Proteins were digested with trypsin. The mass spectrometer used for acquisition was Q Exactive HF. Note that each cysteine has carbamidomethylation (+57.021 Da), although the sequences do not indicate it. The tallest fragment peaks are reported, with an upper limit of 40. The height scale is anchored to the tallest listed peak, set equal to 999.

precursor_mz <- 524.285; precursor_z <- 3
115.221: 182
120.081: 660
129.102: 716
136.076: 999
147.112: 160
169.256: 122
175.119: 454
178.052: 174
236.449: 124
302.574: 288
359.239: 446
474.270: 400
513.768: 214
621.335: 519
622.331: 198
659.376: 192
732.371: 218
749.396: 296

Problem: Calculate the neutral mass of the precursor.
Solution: The neutral mass is 1569.833 Da, from (m/z − 1.00728) × 3.

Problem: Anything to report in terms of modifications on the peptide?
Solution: Nope.

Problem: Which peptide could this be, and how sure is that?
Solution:
#1 LKAAFQYQFDALR - secure, 98%

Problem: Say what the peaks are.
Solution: 120.081 (imm. F), 136.076 (imm. Y), 175.119 (y_1), 359.239 (y_3), 474.270 (y_4), 621.335 (y_5), 659.376 (b_6), 732.371 (y_6-NH3), 749.396 (y_6)

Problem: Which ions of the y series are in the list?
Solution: y1, y3, y4, y5 and y6.

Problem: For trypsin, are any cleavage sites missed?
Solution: Missed cleavages: 1; C-terminal to K2.